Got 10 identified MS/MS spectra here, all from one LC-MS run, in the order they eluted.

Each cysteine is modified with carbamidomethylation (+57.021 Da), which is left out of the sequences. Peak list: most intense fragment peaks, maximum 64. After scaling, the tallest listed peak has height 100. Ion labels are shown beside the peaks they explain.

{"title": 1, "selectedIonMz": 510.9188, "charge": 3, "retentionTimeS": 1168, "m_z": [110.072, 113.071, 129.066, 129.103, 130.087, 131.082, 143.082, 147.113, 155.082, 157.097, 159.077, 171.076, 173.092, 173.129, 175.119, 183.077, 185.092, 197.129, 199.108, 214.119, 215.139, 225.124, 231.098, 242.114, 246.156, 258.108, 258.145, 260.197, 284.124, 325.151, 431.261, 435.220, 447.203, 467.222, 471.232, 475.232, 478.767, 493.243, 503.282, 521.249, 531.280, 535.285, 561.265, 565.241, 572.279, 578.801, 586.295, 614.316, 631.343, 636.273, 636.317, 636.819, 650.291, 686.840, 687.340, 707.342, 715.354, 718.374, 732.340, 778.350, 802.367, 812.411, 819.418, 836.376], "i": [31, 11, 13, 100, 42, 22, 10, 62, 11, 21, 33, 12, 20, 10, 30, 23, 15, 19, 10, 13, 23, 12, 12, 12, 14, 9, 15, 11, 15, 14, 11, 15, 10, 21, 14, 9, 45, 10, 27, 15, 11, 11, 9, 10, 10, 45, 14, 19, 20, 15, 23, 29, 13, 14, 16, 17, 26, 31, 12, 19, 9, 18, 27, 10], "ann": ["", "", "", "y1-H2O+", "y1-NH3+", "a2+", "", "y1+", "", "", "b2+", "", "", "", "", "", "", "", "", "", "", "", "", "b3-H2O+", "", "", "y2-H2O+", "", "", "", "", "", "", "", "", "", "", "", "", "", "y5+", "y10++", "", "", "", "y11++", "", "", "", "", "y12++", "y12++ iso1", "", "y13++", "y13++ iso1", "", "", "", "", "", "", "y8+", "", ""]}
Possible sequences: {"TGTDSTRPPSGPTEK": "confident"}
Precursor error: +1.6 ppm
From protein: Protein MON2 homolog (MON2, A0A671Z071)
Species: Sparus aurata

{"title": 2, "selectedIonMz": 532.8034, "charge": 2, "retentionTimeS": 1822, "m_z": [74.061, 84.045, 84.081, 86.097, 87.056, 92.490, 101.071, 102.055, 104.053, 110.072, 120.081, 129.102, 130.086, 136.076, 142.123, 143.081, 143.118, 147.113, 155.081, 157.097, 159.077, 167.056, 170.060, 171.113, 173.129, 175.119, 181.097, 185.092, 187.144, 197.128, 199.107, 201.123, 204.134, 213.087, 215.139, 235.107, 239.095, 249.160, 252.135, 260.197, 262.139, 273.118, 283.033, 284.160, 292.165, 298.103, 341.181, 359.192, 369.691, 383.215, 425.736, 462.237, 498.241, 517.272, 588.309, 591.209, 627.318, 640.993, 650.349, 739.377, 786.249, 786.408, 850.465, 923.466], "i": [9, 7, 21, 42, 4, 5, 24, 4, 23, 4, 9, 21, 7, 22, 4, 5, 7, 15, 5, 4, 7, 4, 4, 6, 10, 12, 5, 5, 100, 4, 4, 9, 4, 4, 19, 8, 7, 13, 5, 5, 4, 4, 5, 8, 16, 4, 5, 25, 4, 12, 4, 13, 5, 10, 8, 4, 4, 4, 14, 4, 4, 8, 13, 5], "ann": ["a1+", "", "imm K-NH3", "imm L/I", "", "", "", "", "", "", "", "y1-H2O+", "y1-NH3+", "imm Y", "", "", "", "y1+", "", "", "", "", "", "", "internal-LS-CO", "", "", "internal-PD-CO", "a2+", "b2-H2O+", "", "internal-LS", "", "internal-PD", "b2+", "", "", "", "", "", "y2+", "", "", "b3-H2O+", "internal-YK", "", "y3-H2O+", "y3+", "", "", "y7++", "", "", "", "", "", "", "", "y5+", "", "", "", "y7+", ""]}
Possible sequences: {"TLSIYKPDK": "confident"}
Precursor error: +0.8 ppm
From protein: Asparagine synthetase [glutamine-hydrolyzing] (ASNS, A0A671WEI7)
Species: Sparus aurata

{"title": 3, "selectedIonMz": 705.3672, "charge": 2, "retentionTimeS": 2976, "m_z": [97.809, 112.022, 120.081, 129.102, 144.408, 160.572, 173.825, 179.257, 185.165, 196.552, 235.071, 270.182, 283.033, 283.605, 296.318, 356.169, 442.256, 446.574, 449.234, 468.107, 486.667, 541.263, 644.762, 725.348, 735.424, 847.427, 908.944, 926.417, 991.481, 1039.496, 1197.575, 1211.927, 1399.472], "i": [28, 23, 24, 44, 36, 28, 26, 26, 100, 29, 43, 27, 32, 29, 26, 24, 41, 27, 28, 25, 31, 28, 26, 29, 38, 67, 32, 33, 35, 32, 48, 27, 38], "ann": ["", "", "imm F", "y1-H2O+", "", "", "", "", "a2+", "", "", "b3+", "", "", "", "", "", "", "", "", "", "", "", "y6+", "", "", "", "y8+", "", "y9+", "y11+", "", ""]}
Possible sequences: {"VIGTISNSQEFSK": "probable"}
Precursor error: +0.0 ppm
From protein: Endothelin-converting enzyme 1 (ECE1, A0A671Y696)
Species: Sparus aurata

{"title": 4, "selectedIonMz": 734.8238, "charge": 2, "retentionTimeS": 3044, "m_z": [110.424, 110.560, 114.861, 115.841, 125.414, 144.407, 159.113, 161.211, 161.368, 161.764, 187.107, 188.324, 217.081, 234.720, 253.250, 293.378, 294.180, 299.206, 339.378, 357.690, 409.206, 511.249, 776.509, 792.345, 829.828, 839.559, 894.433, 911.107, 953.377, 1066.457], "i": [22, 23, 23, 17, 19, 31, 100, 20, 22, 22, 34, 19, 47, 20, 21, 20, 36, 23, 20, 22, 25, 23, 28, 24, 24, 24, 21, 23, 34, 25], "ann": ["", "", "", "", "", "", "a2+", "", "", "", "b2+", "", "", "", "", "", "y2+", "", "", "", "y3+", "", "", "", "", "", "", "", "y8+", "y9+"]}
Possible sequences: {"SVSEIEENGDDFK": "probable"}
Precursor error: -2.4 ppm
From protein: Fatty acid-binding protein, liver (FABP1, A0A671UV13)
Species: Sparus aurata

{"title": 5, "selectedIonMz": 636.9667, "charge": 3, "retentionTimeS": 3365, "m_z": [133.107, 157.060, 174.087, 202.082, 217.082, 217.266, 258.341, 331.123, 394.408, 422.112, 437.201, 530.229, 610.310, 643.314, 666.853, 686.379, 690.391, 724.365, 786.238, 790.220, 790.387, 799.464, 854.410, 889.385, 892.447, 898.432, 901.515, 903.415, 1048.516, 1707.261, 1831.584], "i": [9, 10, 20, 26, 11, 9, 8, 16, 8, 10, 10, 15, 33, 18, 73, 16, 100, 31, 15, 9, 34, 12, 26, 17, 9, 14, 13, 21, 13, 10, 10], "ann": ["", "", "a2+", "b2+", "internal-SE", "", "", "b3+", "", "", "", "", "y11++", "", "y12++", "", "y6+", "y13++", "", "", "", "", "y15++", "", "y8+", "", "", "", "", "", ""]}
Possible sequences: {"NSEMDIGNRSDPVYVGR": "probable"}
Precursor error: -0.7 ppm
From protein: protein-glutamine gamma-glutamyltransferase (tgm2l, A0A671VEC6)
Species: Sparus aurata

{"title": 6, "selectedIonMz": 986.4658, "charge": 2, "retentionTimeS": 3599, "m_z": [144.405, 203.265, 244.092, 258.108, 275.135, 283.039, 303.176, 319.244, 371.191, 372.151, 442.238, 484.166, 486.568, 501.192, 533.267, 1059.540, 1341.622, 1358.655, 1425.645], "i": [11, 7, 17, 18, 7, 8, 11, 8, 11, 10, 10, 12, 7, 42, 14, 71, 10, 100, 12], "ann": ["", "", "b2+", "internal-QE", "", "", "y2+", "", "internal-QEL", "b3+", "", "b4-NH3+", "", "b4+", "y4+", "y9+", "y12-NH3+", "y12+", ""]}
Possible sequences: {"DQQELPSDPTQTVTEQR": "probable"}
Precursor error: -0.5 ppm
From protein: Haloacid dehalogenase-like hydrolase domain-containing 5 (HDHD5, A0A671U0D4)
Species: Sparus aurata

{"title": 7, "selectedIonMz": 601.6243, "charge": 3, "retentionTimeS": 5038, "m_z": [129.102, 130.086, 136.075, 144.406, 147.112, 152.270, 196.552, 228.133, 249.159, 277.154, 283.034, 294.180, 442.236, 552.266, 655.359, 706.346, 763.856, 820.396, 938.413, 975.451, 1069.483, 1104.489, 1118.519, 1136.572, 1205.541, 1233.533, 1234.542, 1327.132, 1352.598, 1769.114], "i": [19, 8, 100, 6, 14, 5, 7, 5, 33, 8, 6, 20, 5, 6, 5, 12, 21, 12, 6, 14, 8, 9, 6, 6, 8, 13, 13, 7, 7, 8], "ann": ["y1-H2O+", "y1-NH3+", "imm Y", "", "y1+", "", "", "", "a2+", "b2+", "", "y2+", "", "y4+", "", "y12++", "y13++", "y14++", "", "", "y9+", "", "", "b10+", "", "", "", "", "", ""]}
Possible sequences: {"YLDSVRPFASDEEFK": "confident"}
Precursor error: -0.7 ppm
From protein: Peroxisomal carnitine O-octanoyltransferase (CROT, A0A671UQM5)
Species: Sparus aurata

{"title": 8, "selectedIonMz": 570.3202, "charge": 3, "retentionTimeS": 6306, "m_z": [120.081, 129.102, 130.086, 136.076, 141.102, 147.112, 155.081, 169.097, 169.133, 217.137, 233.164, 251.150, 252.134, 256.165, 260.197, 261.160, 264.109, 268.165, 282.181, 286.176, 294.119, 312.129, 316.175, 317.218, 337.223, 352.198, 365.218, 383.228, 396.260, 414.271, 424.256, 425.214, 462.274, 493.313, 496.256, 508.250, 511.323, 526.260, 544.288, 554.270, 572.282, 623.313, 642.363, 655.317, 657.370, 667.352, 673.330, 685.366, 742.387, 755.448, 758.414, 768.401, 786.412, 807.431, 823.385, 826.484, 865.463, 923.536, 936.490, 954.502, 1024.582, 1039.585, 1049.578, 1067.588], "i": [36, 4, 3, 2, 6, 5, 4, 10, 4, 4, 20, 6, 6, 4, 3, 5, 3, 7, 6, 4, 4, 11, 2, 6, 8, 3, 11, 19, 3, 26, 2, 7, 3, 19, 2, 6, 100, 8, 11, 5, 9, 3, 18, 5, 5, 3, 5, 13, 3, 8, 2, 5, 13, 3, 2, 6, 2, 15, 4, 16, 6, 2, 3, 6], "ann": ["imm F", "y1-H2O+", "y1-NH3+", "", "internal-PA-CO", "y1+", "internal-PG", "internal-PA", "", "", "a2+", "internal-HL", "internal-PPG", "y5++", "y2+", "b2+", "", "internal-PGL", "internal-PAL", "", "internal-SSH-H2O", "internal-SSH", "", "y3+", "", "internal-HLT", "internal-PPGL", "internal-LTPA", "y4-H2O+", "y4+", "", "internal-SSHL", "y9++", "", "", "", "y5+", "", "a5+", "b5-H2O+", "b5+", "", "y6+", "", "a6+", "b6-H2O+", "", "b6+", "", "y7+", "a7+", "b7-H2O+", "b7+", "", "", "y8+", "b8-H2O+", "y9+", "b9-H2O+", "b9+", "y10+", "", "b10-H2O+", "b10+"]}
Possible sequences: {"LFSSHLTPALMPPGLK": "confident"}
Precursor error: +0.3 ppm
From protein: Sulfotransferase (LOC115575714, A0A671Z0Z8)
Species: Sparus aurata

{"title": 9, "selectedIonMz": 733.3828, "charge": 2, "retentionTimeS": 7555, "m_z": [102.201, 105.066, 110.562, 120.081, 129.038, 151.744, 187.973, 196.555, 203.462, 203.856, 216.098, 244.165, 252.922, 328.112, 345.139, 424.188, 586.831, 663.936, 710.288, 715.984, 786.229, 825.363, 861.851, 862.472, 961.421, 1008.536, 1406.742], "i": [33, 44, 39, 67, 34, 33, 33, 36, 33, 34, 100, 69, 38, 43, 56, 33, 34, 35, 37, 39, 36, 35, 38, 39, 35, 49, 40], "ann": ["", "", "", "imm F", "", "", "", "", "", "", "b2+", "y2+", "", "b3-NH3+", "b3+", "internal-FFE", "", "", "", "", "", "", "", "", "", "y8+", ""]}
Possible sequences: {"SQEIFFEVELPK": "probable"}
Precursor error: +0.7 ppm
From protein: Inter-alpha-trypsin inhibitor heavy chain H3 (ITIH3, A0A671VBP1)
Species: Sparus aurata

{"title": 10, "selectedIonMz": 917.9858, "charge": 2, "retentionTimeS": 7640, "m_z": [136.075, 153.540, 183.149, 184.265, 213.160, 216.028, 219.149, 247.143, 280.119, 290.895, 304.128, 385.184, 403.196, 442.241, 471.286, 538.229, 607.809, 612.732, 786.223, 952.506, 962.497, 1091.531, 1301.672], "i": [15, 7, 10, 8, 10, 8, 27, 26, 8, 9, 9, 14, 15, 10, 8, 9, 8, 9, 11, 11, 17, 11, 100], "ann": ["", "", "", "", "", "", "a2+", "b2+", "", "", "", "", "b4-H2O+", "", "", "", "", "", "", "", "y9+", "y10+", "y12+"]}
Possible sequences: {"VFSSIPLEGLGQSELMK": "probable"}
Precursor error: +1.3 ppm
From protein: Phenylalanine--tRNA ligase alpha subunit (FARSA, A0A671Y4H1)
Species: Sparus aurata

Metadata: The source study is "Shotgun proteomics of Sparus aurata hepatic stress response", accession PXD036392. The sample was taken from Sparus aurata. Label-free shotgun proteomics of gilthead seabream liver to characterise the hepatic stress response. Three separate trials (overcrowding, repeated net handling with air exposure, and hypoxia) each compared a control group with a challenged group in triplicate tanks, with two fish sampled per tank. Protein digestion was performed with trypsin. What were the spectra measured on? Q Exactive.